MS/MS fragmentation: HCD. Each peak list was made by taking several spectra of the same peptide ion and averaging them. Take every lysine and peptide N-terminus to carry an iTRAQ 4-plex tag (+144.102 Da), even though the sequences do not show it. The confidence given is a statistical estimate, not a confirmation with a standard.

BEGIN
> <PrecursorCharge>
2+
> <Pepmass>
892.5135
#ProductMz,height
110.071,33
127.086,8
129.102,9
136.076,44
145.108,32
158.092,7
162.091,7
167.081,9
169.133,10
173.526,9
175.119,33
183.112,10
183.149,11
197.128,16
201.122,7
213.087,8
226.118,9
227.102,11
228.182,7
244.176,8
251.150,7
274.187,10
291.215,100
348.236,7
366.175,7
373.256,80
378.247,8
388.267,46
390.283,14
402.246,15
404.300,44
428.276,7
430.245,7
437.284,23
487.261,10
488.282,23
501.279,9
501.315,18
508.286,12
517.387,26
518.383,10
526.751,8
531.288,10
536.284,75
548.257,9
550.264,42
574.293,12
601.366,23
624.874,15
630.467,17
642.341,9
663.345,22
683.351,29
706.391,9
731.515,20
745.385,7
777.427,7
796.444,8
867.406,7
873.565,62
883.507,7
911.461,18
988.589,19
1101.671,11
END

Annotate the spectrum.
175.119: y1
274.187: y2
373.256: y3
488.282: y4
601.366: y5
873.565: y6
437.284: y6^2
988.589: y7
1101.671: y8
624.874: y9^2
244.176: b1
536.284: b3
683.351: b4
796.444: b5
911.461: b6
706.391: b9^2
158.092: y1-17
428.276: y6-18^2
508.286: a3
883.507: precursor-18^2
501.315: internal LDK
136.076: immonium Y
145.108: intact tag

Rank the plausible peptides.
VYEFLDKLDVVR, near certain, 99%

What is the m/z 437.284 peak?
It is y6^2 at m/z 437.284: the last 6 residues (KLDVVR), charge 2+.

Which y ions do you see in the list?
y1, y2, y3, y4, y5, y6, y7, y8 and y9.

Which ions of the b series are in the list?
b1, b3, b4, b5, b6 and b9.